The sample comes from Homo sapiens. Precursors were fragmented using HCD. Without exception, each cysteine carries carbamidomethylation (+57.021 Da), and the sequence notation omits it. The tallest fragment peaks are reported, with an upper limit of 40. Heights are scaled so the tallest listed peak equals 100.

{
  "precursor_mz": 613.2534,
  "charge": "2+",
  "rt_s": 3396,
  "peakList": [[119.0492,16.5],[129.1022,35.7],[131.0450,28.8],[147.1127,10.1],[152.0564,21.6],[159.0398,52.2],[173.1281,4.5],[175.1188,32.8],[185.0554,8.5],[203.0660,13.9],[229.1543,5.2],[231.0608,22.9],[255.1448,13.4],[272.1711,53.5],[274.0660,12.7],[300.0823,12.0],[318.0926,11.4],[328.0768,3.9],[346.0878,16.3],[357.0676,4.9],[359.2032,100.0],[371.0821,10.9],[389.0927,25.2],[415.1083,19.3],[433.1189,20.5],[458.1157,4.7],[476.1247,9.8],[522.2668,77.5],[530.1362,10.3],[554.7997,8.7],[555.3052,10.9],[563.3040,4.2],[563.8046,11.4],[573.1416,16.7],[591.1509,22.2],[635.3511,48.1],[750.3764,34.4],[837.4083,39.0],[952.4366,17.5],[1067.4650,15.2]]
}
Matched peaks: 131.05 is a1 | 159.04 is b1 | 175.12 is y1 | 185.06 is internal DS-H2O | 203.07 is internal DS | 231.06 is internal DD | 255.14 is y2-NH3 | 272.17 is y2 | 274.07 is b2 | 300.08 is internal DDS-H2O | 318.09 is internal DDS | 359.20 is y3 | 371.08 is b3-H2O | 389.09 is b3 | 433.12 is internal DDSD | 458.12 is b4-H2O | 476.12 is b4 | 522.27 is y4 | 573.14 is b5-H2O | 591.15 is b5 | 635.35 is y5 | 750.38 is y6 | 837.41 is y7 | 952.44 is y8 | 1067.47 is y9
Peptide matches:
1) [Carbamyl]-DDDSDLYSPR (almost certain, 99%)
Modified residues: carbamylation on the N-terminus
Formula: C49H72N14O23
Monoisotopic mass: 1224.4895 Da
Bonds covered: 9 of 9
Order not fixed by the main ion series: none